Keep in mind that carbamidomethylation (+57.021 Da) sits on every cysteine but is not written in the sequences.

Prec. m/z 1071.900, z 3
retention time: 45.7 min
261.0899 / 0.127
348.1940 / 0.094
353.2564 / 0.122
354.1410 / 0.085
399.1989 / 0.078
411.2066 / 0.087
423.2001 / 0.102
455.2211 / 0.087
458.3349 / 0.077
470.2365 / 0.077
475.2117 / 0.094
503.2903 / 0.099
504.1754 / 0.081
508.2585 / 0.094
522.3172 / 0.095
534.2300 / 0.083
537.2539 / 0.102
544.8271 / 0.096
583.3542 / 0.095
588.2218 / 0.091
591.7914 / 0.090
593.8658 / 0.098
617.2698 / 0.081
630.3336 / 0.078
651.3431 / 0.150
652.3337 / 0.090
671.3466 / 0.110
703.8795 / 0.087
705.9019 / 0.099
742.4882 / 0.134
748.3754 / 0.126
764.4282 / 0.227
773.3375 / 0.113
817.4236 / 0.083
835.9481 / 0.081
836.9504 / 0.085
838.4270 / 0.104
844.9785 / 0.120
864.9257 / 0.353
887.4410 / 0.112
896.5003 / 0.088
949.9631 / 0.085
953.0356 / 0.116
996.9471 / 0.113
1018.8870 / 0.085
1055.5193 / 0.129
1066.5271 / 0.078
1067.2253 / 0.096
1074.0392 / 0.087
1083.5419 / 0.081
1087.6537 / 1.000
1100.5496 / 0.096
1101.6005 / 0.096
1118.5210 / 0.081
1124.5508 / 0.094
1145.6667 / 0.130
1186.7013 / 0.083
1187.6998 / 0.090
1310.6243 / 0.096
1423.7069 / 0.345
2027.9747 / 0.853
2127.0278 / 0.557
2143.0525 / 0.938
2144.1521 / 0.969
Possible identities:
#1 APQGTPVLSSADGEIAYAGNQVPTFGNLVLVK [high]
Monoisotopic mass: 3212.6717 Da; Share of listed intensity explained: 39%; Order taken from the database: A1-T5, P6-V7, S9-D12, G13-E14, A16-Q21, P23-F25, G26-L28, V29-K32
Ion assignments:
348.1940,int IAY
399.1989,int GNQV
455.2211,b(5)
458.3349,y(4)
593.8658,y(11) 2+
651.3431,b(7)
705.9019,y(13)-H2O 2+
742.4882,y(7)
764.4282,b(8)
1087.6537,y(10)
1124.5508,b(12)
1186.7013,y(11)
1187.6998,y(11) iso1
1310.6243,b(14)
1423.7069,b(15)
2027.9747,b(21)
2127.0278,b(22)

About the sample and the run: organism=Caulobacter vibrioides NA1000. Sample details: strain: NA1000; material: whole cells. Protease: trypsin. Mass spectrometer used: timsTOF Pro.